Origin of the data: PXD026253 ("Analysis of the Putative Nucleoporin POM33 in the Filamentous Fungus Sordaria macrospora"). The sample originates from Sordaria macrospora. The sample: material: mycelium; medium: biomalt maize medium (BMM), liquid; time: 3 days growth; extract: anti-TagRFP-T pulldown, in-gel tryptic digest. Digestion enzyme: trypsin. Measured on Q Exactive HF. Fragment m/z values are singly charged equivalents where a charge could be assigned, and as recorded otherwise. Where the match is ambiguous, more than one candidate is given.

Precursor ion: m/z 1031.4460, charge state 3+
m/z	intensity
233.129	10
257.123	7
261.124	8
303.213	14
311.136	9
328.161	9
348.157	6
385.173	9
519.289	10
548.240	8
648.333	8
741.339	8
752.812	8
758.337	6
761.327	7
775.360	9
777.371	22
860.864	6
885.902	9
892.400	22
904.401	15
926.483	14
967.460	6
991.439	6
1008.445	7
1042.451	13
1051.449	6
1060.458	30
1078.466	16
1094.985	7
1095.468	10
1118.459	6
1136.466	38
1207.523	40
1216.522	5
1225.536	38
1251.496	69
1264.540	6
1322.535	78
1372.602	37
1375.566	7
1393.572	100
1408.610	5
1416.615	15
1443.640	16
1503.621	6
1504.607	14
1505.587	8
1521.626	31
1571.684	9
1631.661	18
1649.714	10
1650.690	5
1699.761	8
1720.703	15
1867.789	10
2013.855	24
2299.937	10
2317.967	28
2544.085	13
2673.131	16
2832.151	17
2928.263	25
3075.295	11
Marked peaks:
233.129	a(2)
257.123	int QQ
261.124	b(2)
303.213	y(2)
328.161	int AQQ
348.157	b(3)
519.289	y(4)
548.240	b(5)
648.333	y(5)
752.812	y(13)-17^2
758.337	b(7)-17
761.327	y(13)^2
775.360	b(7)
777.371	y(6)
860.864	y(15)^2
892.400	y(7)
904.401	b(8)
991.439	b(9)
1042.451	y(18)-18^2
1051.449	y(18)^2
1060.458	b(10)-18
1078.466	b(10)
1118.459	y(9)-18
1136.466	y(9)
1207.523	b(11)-18
1225.536	b(11)
1251.496	y(10)
1264.540	y(22)-17^2
1322.535	y(11)
1372.602	b(12)
1375.566	y(12)-18
1393.572	y(12)
1416.615	y(25)^2
1443.640	b(13)
1503.621	y(13)-18
1504.607	y(13)-17
1521.626	y(13)
1571.684	b(14)
1631.661	y(14)-18
1699.761	b(15)
1867.789	y(16)
2299.937	y(20)-18
2317.967	y(20)
Putative IDs: {"PYSAENLESSFFAQQAADEDDEESEKR": "40%", "YPSAENLESSFFAQQAADEDDEESEKR": "35%", "something else": "25%"}
The order of two neighbouring residues is in doubt.
Observed mass: 3091.316 Da